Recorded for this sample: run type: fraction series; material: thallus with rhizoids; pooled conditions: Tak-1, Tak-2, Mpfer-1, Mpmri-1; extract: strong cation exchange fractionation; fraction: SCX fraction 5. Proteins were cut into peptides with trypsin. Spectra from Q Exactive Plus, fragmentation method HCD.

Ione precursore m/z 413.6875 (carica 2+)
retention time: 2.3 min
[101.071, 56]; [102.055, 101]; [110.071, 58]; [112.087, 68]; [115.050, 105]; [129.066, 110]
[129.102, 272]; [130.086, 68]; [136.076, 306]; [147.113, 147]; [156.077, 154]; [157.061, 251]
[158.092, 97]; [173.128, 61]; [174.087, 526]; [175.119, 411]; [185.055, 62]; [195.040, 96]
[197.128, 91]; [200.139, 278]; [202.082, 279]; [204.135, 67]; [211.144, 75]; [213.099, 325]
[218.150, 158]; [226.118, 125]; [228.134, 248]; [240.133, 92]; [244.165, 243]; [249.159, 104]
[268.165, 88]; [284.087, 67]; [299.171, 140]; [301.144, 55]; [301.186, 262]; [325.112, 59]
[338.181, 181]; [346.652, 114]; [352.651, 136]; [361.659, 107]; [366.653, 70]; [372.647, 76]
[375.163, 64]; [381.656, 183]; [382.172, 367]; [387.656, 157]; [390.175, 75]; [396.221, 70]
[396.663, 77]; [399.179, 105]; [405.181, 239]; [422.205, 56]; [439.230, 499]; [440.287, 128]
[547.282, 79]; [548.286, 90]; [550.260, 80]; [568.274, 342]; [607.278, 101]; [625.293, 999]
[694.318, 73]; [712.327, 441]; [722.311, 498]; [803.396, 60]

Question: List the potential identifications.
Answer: NSGETYR
Assignment confidence: 0.99
Not ruled out: none found

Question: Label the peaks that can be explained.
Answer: 625.293 is y5+, 174.087 is a2+, 439.230 is y3+, 712.327 is y6+, 175.119 is y1+, 568.274 is y4+, 136.076 is immonium Y, 202.082 is b2+, 338.181 is y2+, 102.055 is immonium E, 607.278 is y5-H2O+, 158.092 is y1-NH3+, 550.260 is y4-H2O+, 694.318 is y6-H2O+, 112.087 is immonium R-NH3, 185.055 is b2-NH3+, 422.205 is y3-NH3+

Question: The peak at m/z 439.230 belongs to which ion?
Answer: Peak at m/z 439.230, assigned y3+: the last 3 residues (TYR), charge 1+.

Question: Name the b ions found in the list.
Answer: b2.

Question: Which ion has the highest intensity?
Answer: The peak at m/z 625.293 is the ion y5+, which here means the last 5 residues (GETYR), charge 1+.

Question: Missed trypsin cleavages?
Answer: No.